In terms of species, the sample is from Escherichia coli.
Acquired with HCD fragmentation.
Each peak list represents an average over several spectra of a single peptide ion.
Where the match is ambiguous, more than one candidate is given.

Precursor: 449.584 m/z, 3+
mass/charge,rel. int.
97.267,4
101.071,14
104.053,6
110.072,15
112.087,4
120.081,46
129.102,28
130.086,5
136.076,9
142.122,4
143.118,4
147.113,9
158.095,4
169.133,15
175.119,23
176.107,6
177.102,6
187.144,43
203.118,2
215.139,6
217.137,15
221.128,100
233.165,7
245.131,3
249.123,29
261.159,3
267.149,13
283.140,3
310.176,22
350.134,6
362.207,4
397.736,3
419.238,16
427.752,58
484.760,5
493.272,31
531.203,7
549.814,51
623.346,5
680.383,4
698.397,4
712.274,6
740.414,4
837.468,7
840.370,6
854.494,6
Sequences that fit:
#1 TFIMPGQQLRR (prob. 99%)
Modified residues: none | Molecular formula: C59H99N19O15S | Calculated monoisotopic mass: 1345.7289 Da | From protein: Amidophosphoribosyltransferase (purF, P0AG16) | Location: 334-344 | Taxon: Escherichia coli | Residues whose order the peaks leave open: P5-R10
Fragment matches: 101.07 imm Q | 104.05 imm M | 112.09 imm R-NH3 | 120.08 imm F | 158.10 y1-NH3 | 175.12 y1 | 217.14 internal IM-CO | 221.13 a2 | 233.17 internal FI-CO | 245.13 internal IM | 249.12 b2 | 261.16 internal FI | 283.14 internal PGQ | 362.21 b3 | 419.24 y7-NH3²⁺ | 427.75 y7²⁺ | 484.76 y8-NH3²⁺ | 493.27 y8²⁺ | 549.81 y9²⁺ | 623.35 y10²⁺ | 680.38 internal PGQQLR | 740.41 y6-NH3 | 837.47 y7-NH3 | 854.49 y7